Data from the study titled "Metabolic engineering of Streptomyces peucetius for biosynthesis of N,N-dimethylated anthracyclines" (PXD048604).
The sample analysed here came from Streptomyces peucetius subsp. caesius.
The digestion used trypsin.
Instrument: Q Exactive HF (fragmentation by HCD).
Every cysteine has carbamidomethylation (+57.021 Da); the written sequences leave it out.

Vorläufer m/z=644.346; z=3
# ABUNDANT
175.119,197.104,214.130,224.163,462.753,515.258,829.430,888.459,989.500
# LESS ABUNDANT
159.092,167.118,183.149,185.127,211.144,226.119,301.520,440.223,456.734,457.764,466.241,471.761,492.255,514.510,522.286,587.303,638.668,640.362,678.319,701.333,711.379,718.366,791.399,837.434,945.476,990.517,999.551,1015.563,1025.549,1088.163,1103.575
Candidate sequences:
1) GRPEFNKLTPLYPQDR - 0.99
Mods: none
Elemental formula: C87H135N25O25
Theoretical neutral mass: 1930.0061 Da
Share of listed intensity explained: 70%
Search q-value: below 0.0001
Taxon: Streptomyces peucetius
Measured neutral mass: 1930.016 Da
Annotated peaks:
ion	m/z
y7	888.459
y4	515.258
y1	175.119
b8-H2O 2+	462.753
b7	829.430
b2-NH3	197.104
y8	989.500
b2	214.130
b6	701.333
y5	678.319
int PQ	226.119
int PL	211.144
int PL-CO	183.149
b4	440.223
y6	791.399
b9 2+	522.286
b8 2+	471.761
b5	587.303
prec-NH3 3+	638.668
b9-H2O	1025.549